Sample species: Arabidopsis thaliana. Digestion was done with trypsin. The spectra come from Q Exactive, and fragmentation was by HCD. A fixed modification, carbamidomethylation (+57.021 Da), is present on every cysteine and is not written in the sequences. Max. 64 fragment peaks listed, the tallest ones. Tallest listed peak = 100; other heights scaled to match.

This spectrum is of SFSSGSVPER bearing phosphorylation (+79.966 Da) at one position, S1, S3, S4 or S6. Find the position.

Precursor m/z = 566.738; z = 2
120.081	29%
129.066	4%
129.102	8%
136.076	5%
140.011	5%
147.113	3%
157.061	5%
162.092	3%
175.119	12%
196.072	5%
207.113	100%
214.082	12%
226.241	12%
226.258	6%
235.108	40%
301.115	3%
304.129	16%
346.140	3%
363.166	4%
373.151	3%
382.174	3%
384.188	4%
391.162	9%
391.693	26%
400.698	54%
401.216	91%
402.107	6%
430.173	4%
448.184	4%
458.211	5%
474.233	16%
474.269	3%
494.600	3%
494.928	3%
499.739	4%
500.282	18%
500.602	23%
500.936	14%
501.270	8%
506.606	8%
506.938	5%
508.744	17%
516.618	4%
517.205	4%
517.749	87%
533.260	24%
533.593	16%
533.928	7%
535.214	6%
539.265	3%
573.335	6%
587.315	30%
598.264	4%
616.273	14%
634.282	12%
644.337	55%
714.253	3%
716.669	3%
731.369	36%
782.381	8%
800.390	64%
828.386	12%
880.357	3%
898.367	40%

The signal assigned to b3 at 402.107 and y7 at 731.369 is compatible with S3 and not with S4. Agreement with b2 at 235.108 and y8 at 898.367 is found for S3 but not for S1. Modification at S3 explains y5 at 587.315, y6 at 644.337 and y7 at 731.369; modification at S6 does not. The position is S3, as in SFS(+79.97)SGSVPER.

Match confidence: high
Assigned peaks:
ion	m/z
imm F	120.08
y1	175.12
a2	207.11
b2	235.11
b3-H3PO4	304.13
y3-NH3	384.19
b4-H3PO4	391.16
y8-H3PO4 2+	400.70
y3	401.22
b3	402.11
b5-H3PO4	448.18
y9-H3PO4 2+	474.23
y4	500.28
p-H3PO4 2+	517.75
b6-H3PO4	535.21
y5	587.32
b7-H3PO4	634.28
y6	644.34
b7-H2O	714.25
y7	731.37
y8-H3PO4	800.39
y8-H2O	880.36
y8	898.37